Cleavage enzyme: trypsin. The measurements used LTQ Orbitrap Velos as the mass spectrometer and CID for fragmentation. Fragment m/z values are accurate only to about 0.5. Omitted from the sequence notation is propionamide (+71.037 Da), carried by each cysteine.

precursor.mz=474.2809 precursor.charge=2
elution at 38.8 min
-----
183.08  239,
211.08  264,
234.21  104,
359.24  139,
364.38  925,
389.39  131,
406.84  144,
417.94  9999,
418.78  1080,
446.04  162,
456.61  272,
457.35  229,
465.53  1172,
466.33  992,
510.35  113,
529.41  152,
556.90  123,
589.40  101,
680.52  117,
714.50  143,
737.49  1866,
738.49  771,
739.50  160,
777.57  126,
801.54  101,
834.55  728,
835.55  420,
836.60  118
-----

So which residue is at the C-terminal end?
That is lysine (K).

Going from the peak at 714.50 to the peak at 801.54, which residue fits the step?
gap=87.04; residue=serine (S); residue mass=87.03

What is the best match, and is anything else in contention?
- LPGGLYISK, 0.99

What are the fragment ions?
{"y2": 234.21, "y7": 737.49, "y8": 834.55, "y8++": 417.94, "b2": 211.08, "b7": 714.50, "b8": 801.54, "a2": 183.08, "p-H2O++": 465.53, "y7 isotope": 738.49, "y8 isotope": 835.55}

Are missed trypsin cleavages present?
No missed sites.

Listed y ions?
y2, y7 and y8.

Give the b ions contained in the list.
b2, b7 and b8.

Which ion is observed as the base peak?
Identity of m/z 417.94: y8++ - the last 8 residues (PGGLYISK), charge 2+.